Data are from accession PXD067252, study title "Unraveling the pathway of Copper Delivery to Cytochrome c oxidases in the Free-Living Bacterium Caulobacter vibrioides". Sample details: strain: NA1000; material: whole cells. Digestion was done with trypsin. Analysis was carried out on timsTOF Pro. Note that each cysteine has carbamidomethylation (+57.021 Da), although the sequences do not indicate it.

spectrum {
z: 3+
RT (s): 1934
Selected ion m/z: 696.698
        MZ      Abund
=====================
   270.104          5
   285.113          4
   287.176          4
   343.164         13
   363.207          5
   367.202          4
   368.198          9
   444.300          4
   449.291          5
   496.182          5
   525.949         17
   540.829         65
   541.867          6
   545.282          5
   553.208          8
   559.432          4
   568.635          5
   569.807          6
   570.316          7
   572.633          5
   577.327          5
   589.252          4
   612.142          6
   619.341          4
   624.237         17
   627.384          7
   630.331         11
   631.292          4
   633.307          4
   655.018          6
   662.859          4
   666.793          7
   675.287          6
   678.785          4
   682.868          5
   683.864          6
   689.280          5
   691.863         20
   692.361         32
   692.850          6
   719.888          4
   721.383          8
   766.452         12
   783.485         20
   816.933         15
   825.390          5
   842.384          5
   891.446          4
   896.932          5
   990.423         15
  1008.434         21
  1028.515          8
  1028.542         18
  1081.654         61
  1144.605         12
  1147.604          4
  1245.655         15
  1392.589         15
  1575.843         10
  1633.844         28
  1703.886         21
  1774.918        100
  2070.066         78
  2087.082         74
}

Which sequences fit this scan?
EAIAAGHDQDPSIPLELRR, 99%

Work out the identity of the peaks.
287.176 = y4++, 367.202 = b4-H2O, 444.300 = y3, 496.182 = internal-HDQD, 540.829 = y9++, 719.888 = y12++, 766.452 = y6-NH3, 783.485 = y6, 816.933 = y14++, 990.423 = b10-H2O, 1008.434 = b10, 1575.843 = y13, 1703.886 = y15, 1774.918 = y16

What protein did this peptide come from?
DUF924 domain-containing protein (CCNA_02206, A0A0H3CA39), residues 92 to 110.

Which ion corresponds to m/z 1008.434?
The signal at m/z 1008.434 corresponds to b10, namely the first 10 residues (EAIAAGHDQD), charge 1+.

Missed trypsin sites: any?
Yes, 1: after R18.